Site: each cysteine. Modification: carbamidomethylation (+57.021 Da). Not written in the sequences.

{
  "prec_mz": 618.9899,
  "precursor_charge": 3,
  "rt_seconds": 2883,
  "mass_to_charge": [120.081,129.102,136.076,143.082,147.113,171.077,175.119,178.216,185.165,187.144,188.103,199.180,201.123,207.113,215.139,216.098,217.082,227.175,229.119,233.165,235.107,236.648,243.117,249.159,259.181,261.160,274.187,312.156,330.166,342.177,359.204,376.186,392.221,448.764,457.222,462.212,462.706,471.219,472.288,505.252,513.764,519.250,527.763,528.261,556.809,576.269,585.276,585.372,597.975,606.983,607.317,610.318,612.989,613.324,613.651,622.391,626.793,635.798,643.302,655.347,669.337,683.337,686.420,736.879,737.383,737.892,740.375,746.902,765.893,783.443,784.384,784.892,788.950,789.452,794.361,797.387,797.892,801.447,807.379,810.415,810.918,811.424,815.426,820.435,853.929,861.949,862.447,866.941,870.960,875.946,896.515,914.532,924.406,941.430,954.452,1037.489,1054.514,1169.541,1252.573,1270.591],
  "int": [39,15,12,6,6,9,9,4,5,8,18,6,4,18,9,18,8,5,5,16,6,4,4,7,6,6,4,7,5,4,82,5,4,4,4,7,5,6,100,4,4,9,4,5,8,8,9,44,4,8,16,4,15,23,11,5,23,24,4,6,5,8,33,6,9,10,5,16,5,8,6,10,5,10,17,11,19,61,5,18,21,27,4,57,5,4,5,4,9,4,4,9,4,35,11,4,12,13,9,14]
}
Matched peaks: y1 = 175.119; y3 = 359.204; y4 = 472.288; y4++ = 236.648; y5 = 585.372; y6 = 686.420; y7 = 801.447; y8 = 914.532; y13++ = 746.902; y14++ = 820.435; y15++ = 870.960; b2 = 216.098; b7 = 794.361; b8 = 941.430; b8++ = 471.219; b9 = 1054.514; b9++ = 527.763; b10 = 1169.541; b10++ = 585.276; b11 = 1270.591; b11++ = 635.798; y3-NH3 = 342.177; y7-H2O = 783.443; y7-H2O++ = 392.221; y8-H2O = 896.515; y8-H2O++ = 448.764; y13-H2O++ = 737.892; y14-H2O++ = 811.424; y15-H2O++ = 861.949; y15-NH3++ = 862.447; b8-NH3 = 924.406; b8-H2O++ = 462.212; b8-NH3++ = 462.706; b9-NH3 = 1037.489; b9-NH3++ = 519.250; b10-H2O++ = 576.269; b11-H2O = 1252.573; b11-H2O++ = 626.793; b12-H2O++ = 683.337; b13-NH3++ = 740.375; a2 = 188.103; parent-H2O+++ = 612.989; int. TI-CO = 187.144; int. IL-CO = 199.180; int. LD-CO = 201.123; int. FS-CO = 207.113; int. TI = 215.139; int. DT = 217.082; int. IL = 227.175; int. LD = 229.119; int. FL-CO = 233.165; int. FS = 235.107; int. FL = 261.160; int. LDT-H2O = 312.156; int. LDT = 330.166; int. FLD = 376.186; imm F = 120.081; b9++ isotope = 528.261; parent-H2O+++ isotope = 613.324
Rank 1: NTFSRGMFLDTILPSR - confident
Molecular formula: C82H131N23O24S
Calculated mass: 1853.9458 Da
Mass error: +1.1 ppm
Bond coverage: 11 of 15
Order taken from the database: S4-M7, P14-S15

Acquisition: Experimental condition: run type: standard. Precursors were fragmented using HCD. These are synthetic peptides, not a digest.